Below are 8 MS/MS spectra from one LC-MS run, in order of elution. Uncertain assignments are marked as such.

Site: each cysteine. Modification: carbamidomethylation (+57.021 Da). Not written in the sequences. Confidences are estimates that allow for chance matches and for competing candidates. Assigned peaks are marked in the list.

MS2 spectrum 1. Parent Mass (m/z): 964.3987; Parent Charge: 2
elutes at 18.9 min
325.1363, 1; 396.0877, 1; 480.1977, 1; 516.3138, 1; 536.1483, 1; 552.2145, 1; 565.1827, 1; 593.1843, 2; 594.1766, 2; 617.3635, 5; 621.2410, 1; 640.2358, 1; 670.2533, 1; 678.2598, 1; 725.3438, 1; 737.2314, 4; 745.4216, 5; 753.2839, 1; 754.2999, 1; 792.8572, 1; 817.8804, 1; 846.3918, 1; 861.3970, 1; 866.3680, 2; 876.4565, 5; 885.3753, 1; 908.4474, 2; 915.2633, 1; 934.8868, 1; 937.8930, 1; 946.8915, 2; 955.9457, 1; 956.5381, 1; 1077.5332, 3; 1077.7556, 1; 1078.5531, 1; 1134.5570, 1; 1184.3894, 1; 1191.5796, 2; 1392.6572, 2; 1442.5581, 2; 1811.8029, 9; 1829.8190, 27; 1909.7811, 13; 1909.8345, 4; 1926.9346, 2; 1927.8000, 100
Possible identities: unknown

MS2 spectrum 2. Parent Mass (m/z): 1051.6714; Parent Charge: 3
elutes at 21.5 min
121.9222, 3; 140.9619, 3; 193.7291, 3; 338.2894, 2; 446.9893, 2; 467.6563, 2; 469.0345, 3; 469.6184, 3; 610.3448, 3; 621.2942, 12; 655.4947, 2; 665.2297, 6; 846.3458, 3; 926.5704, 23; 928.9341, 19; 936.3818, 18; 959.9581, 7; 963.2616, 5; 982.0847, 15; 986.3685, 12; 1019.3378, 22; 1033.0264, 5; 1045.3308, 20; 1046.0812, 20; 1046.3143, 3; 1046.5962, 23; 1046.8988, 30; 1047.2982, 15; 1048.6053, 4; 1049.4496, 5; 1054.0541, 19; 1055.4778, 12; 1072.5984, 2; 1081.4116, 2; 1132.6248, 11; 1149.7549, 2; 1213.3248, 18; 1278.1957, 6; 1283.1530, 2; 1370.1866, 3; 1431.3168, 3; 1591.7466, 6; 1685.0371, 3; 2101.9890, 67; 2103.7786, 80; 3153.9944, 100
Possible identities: no peptide assigned

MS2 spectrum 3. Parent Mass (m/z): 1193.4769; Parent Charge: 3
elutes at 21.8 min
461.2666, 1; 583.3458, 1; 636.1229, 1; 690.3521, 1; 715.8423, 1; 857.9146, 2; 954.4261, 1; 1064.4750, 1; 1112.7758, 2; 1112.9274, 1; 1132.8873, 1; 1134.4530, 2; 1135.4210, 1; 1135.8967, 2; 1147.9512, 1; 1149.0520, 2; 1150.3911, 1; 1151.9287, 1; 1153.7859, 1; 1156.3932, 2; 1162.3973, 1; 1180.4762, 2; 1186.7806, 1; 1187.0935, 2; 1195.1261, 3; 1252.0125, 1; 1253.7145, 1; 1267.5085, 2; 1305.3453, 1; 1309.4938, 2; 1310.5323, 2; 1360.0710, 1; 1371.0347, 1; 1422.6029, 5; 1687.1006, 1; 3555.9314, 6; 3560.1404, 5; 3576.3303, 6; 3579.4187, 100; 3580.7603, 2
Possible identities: no reliable match

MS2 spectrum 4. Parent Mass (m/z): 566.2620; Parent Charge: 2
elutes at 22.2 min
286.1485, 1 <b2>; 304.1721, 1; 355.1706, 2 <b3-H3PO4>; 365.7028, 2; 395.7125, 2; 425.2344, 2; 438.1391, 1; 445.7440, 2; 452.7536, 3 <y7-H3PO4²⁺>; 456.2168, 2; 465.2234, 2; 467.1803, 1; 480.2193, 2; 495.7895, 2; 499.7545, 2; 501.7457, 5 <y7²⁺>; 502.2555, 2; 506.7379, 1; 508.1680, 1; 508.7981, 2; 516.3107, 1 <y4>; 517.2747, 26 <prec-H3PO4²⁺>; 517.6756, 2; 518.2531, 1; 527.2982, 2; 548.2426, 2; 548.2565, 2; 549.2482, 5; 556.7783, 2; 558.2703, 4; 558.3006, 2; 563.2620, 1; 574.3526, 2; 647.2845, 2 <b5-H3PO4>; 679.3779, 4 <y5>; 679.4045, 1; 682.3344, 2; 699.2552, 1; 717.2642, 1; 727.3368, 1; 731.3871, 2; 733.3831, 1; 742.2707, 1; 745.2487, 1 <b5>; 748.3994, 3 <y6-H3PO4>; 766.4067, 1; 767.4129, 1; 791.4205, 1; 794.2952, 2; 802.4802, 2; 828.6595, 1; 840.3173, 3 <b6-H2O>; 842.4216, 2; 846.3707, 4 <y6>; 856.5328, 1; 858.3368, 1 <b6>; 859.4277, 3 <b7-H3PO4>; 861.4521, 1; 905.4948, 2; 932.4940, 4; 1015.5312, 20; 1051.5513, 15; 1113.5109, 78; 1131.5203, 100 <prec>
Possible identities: {"ERS[+79.9663]YELVR": "high"}
Organism: Homo sapiens
Order not shown by the fragments: V7-R8

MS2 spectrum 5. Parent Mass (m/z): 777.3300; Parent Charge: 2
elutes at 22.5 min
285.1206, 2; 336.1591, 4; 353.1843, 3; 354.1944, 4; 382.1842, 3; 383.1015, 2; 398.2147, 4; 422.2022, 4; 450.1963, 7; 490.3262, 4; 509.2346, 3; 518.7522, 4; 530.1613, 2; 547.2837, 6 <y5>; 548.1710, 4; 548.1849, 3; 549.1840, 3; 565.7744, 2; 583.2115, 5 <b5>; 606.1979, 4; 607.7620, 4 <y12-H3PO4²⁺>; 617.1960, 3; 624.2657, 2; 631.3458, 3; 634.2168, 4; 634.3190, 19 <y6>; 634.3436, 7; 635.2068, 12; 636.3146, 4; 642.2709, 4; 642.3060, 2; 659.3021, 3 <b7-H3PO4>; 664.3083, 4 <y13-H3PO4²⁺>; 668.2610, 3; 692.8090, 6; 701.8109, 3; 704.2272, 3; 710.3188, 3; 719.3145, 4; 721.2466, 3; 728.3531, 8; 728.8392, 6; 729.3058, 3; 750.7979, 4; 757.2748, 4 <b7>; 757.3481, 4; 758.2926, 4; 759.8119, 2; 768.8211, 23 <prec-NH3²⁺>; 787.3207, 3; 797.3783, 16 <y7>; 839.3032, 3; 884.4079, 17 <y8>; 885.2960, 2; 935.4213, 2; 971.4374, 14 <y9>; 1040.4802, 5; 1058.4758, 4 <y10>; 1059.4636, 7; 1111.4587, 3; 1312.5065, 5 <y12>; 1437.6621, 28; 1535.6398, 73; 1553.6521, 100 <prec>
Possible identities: {"QLS[+79.9663]SSSSYSGDISR": "low", "QLSS[+79.9663]SSSYSGDISR": "low"}
Organism: Homo sapiens

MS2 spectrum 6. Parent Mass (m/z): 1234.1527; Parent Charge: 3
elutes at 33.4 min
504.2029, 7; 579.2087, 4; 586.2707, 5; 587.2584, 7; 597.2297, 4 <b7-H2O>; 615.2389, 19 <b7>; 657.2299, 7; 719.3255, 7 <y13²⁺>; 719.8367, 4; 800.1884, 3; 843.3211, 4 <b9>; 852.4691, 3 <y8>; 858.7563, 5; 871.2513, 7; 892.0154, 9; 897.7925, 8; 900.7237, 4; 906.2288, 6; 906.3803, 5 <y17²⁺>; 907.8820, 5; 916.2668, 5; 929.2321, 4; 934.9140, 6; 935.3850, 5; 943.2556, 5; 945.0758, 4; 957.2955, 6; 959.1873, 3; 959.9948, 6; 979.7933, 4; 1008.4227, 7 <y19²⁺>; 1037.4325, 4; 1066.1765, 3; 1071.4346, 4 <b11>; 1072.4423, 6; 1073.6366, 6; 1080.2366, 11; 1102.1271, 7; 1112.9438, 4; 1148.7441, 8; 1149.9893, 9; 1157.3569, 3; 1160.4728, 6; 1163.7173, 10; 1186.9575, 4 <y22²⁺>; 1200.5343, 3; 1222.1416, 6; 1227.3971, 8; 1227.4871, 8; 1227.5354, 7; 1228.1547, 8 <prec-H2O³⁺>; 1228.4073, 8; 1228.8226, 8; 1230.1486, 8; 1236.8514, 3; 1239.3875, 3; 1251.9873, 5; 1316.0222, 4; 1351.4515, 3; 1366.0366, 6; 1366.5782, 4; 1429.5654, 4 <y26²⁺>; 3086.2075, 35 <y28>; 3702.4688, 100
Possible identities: {"[-17.0265]-QGSGSSQPMEVQEGY[+79.9663]GFGSGDDPY[+79.9663]SSAEPHVSGVK": "low"}

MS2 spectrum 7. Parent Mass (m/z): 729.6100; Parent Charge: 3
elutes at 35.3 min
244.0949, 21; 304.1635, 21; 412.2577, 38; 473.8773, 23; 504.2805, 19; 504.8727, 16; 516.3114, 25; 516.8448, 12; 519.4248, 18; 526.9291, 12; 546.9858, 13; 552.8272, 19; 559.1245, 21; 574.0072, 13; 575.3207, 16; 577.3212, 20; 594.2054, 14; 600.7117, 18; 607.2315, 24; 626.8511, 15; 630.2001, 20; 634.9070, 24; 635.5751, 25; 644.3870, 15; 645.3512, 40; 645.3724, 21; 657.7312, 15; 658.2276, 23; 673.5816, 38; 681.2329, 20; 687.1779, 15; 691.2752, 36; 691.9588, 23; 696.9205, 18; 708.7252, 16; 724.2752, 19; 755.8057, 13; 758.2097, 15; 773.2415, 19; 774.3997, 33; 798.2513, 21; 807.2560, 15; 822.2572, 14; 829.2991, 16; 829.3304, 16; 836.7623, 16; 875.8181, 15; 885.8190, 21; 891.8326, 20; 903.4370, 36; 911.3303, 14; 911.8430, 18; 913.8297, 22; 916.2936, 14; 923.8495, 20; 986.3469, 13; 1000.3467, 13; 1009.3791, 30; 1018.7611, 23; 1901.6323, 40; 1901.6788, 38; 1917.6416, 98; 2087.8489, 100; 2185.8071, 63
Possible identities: unknown

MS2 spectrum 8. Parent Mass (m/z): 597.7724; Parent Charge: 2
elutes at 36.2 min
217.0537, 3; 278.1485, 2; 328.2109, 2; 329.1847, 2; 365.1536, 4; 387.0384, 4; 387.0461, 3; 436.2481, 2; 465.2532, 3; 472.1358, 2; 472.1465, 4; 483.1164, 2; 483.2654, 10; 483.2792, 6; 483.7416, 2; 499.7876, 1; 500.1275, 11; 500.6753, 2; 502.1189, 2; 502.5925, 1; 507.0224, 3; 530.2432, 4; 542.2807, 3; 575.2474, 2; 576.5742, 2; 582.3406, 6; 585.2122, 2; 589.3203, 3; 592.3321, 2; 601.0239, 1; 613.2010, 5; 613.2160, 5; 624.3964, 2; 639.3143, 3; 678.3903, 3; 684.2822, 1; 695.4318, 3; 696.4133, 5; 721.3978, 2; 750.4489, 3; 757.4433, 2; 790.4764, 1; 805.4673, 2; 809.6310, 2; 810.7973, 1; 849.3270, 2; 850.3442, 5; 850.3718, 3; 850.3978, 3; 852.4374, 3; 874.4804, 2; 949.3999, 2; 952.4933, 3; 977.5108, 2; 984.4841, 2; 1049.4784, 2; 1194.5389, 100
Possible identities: unidentified

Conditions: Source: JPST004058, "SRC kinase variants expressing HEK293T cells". Taxonomy: Homo sapiens. The sample: strain: HEK293T; material: cell lysate; extract: TiO2 phosphopeptide enrichment. Peptides were produced with trypsin as the protease.